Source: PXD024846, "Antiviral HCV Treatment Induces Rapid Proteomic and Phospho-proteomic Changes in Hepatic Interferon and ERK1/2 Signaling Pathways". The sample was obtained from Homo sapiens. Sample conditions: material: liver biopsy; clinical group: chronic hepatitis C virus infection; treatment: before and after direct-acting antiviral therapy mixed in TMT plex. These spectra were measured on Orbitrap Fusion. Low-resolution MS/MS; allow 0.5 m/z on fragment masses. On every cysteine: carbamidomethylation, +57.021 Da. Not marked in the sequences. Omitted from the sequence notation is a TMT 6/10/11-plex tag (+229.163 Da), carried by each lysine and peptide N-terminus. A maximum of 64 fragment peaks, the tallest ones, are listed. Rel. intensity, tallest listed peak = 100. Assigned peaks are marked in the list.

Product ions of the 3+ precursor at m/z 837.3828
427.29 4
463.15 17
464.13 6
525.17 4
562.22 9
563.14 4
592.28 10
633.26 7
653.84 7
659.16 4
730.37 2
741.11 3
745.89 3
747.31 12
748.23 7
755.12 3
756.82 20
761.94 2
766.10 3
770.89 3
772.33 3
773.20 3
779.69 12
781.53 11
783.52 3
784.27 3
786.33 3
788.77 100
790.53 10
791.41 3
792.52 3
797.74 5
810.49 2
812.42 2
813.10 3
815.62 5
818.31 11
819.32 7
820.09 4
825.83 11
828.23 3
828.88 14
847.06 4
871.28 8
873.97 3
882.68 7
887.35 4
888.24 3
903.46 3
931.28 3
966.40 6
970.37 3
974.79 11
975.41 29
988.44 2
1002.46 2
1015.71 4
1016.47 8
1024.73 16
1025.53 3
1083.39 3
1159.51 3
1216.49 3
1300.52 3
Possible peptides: no peptide assigned
Neutral mass: 2509.127 Da